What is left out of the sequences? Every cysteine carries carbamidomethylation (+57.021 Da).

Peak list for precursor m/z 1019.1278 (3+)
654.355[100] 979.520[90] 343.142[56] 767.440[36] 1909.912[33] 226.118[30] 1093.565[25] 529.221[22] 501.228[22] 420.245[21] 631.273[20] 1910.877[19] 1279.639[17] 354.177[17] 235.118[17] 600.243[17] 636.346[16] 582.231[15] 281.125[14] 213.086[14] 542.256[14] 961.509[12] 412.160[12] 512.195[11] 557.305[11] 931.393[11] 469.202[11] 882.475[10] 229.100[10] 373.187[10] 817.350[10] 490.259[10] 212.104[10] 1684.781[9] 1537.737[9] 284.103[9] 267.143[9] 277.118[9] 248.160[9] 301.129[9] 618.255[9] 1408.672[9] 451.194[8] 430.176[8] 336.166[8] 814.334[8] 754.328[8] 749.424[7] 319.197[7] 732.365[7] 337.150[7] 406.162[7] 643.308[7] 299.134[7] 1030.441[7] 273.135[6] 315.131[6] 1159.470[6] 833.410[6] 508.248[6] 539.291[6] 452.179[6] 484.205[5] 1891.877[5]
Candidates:
1) STSGPGMPMNWPQFEEWNPDLPHTATK (99%)
Formula: C136H195N35O42S2; Mass error: -0.8 ppm; Cleavages seen: 15 of 26; Protein match: F-BAR domain-containing protein (PACSIN1, A0ABI8A0G8); Species: Felis catus
What each peak is: NP internal 212.104, PD internal 213.086, PQ internal 226.118, MP internal 229.100, PH internal 235.118, y2 248.160, NW-CO internal 273.135, FE internal 277.118, SGPG internal 299.134, NW internal 301.129, b4-H2O 315.131, y3 319.197, PHT internal 336.166, PMN internal 343.142, PQF internal 373.187, FEE internal 406.162, y4 420.245, b6-H2O 469.202, y9²⁺ 490.259, PHTAT internal 508.248, PMNW internal 529.221, y5-H2O 539.291, y5 557.305, b7-H2O 600.243, b7 618.255, PQFEE internal 631.273, y6-H2O 636.346, y6 654.355, y7-H2O 749.424, y7 767.440, PQFEEW internal 817.350, y8 882.475, y9-H2O 961.509, y9 979.520, y10 1093.565, y11 1279.639, y12 1408.672, y13 1537.737, y14 1684.781, y16-H2O 1891.877, y16 1909.912

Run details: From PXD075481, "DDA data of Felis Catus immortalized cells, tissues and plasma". Biological source: Felis catus. Sample details: material: brain tissue; health: healthy. Protease: trypsin. Fragment spectra were generated by HCD and measured on Q Exactive HF.